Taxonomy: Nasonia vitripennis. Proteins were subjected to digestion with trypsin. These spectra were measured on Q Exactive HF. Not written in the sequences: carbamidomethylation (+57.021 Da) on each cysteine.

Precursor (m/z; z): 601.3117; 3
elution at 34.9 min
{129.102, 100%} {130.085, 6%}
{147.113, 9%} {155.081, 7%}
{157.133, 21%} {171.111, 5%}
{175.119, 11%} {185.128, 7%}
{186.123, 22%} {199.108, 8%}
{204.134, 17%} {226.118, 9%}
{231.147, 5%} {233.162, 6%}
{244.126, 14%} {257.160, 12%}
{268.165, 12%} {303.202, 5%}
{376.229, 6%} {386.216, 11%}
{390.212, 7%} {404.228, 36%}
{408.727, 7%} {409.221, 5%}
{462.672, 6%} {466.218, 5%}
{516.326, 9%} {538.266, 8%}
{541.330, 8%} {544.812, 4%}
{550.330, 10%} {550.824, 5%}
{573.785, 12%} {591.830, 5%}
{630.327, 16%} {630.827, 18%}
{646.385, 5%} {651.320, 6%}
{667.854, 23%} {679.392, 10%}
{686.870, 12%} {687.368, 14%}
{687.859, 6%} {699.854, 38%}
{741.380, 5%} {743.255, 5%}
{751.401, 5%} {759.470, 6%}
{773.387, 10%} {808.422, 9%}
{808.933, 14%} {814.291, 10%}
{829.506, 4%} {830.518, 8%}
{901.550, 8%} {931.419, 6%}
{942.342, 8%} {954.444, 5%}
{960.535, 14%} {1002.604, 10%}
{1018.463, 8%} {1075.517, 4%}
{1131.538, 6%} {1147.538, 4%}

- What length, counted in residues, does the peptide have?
  The peptide is 17 residues long.

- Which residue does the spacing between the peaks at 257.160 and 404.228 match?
  The difference is 147.068, which corresponds to phenylalanine (F), residue mass 147.068.

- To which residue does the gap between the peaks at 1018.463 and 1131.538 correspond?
  The difference is 113.075, which corresponds to leucine or isoleucine (L/I), residue mass 113.084.

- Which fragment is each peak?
  147.113	y1 +K
204.134	y2 +G
303.202	y3 +V
931.419	y8
466.218	y8++
1018.463	y9 +S
1131.538	y10 +L
699.854	y13++ +PGL
773.387	y14++ +F
257.160	b3 +AGK
404.228	b4 +F
129.102	y1-H2O
130.085	y1-NH3
186.123	y2-H2O
667.854	y13-CH4SO++
386.216	b4-H2O
268.165	internal-PGL

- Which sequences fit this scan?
  AGKFPGLLSHQESM[Oxidation]VGK 0.99
Likely also present: AIDKLLASGDHYVNKR (3+), giving y1 175.119, b2 185.128, y4 516.326, b5 541.330, y5 679.392, y9 1075.517